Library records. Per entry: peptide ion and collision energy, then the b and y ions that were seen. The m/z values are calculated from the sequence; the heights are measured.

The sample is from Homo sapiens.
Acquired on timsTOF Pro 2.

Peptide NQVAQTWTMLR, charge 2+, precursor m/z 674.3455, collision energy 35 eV
1. moz: 413.2143, intensity: 46.9, ion: b4
2. moz: 520.2912, intensity: 64.2, ion: y4
3. moz: 642.3206, intensity: 50.5, ion: b6
4. moz: 706.3705, intensity: 100.0, ion: y5
5. moz: 807.4182, intensity: 52.1, ion: y6
6. moz: 935.4767, intensity: 43.7, ion: y7
7. moz: 1006.5139, intensity: 62.6, ion: y8
8. moz: 1105.5823, intensity: 51.6, ion: y9

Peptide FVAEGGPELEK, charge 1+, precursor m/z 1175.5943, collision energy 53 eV
1. moz: 615.3348, intensity: 59.7, ion: y5
2. moz: 672.3563, intensity: 30.3, ion: y6
3. moz: 729.3777, intensity: 32.6, ion: y7
4. moz: 787.3621, intensity: 15.8, ion: b8
5. moz: 858.4203, intensity: 52.9, ion: y8
6. moz: 929.4575, intensity: 100.0, ion: y9

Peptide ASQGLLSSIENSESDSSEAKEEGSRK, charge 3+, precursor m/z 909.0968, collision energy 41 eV
1. moz: 344.1565, intensity: 22.0, ion: b4
2. moz: 452.7460, intensity: 100.0, ion: y8++
3. moz: 457.2405, intensity: 65.1, ion: b5
4. moz: 570.3246, intensity: 56.4, ion: b6
5. moz: 576.3100, intensity: 60.7, ion: y5
6. moz: 657.3566, intensity: 73.7, ion: b7
7. moz: 705.3288, intensity: 66.5, ion: y13++
8. moz: 744.3887, intensity: 47.9, ion: b8
9. moz: 857.4727, intensity: 32.5, ion: b9
10. moz: 934.9089, intensity: 67.5, ion: y17++
11. moz: 991.4509, intensity: 23.0, ion: y18++
12. moz: 1033.5272, intensity: 78.5, ion: y9
13. moz: 1034.9669, intensity: 64.6, ion: y19++
14. moz: 1078.4829, intensity: 59.3, ion: y20++
15. moz: 1135.0249, intensity: 83.3, ion: y21++
16. moz: 1140.0115, intensity: 36.4, ion: b22++
17. moz: 1220.0778, intensity: 40.2, ion: y23++
18. moz: 1284.1071, intensity: 54.1, ion: y24++

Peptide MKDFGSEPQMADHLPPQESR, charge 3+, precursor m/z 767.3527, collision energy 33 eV
1. moz: 260.1427, intensity: 70.2, ion: b2
2. moz: 375.1697, intensity: 41.8, ion: b3
3. moz: 519.2521, intensity: 34.7, ion: y4
4. moz: 522.2381, intensity: 43.6, ion: b4
5. moz: 579.2595, intensity: 34.7, ion: b5
6. moz: 616.3049, intensity: 45.8, ion: y5
7. moz: 713.3577, intensity: 44.9, ion: y6
8. moz: 737.8081, intensity: 51.6, ion: b13++
9. moz: 753.3619, intensity: 66.7, ion: y13++
10. moz: 794.3502, intensity: 49.8, ion: b14++
11. moz: 795.3342, intensity: 59.6, ion: b7
12. moz: 817.8832, intensity: 66.7, ion: y14++
13. moz: 826.4418, intensity: 73.3, ion: y7
14. moz: 889.9100, intensity: 61.8, ion: y16++
15. moz: 955.4322, intensity: 100.0, ion: b17++
16. moz: 963.4442, intensity: 49.8, ion: y17++
17. moz: 1020.4455, intensity: 60.4, ion: b9
18. moz: 1020.9576, intensity: 76.0, ion: y18++
19. moz: 1078.5276, intensity: 42.2, ion: y9
20. moz: 1149.5647, intensity: 50.2, ion: y10

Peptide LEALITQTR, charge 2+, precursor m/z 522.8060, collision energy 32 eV
1. moz: 243.1339, intensity: 52.3, ion: b2
2. moz: 314.1711, intensity: 82.8, ion: b3
3. moz: 404.2252, intensity: 13.4, ion: y3
4. moz: 427.2551, intensity: 63.3, ion: b4
5. moz: 505.2729, intensity: 75.7, ion: y4
6. moz: 618.3569, intensity: 58.8, ion: y5
7. moz: 641.3868, intensity: 24.3, ion: b6
8. moz: 731.4410, intensity: 27.8, ion: y6
9. moz: 802.4781, intensity: 100.0, ion: y7
10. moz: 931.5208, intensity: 34.9, ion: y8